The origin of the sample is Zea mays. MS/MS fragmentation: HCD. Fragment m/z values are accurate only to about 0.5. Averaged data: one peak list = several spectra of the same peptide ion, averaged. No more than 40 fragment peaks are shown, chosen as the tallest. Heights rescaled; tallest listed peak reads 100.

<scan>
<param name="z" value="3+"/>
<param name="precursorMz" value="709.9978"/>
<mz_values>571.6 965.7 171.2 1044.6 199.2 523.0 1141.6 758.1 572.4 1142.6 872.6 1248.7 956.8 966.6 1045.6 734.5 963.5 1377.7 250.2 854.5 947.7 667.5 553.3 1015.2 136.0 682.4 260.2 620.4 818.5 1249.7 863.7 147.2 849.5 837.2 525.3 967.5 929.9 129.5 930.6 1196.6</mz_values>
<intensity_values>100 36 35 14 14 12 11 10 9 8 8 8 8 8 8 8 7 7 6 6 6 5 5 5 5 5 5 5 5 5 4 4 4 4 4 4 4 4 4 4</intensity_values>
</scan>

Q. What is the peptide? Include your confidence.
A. VVADASAHEGDINDNGSSELK
Confidence: very high

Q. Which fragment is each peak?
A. 965.7 [y19 2+] | 171.2 [a2] | 199.2 [b2] | 758.1 [y14 2+] | 872.6 [y17 2+] | 1248.7 [y12] | 956.8 [y19-H2O 2+] | 734.5 [y7] | 963.5 [y9] | 1377.7 [y13] | 1015.2 [y20 2+] | 260.2 [y2] | 620.4 [y6] | 1249.7 [y12 13C] | 147.2 [y1] | 849.5 [y8] | 837.2 [y16 2+] | 525.3 [b6-H2O] | 929.9 [y18 2+]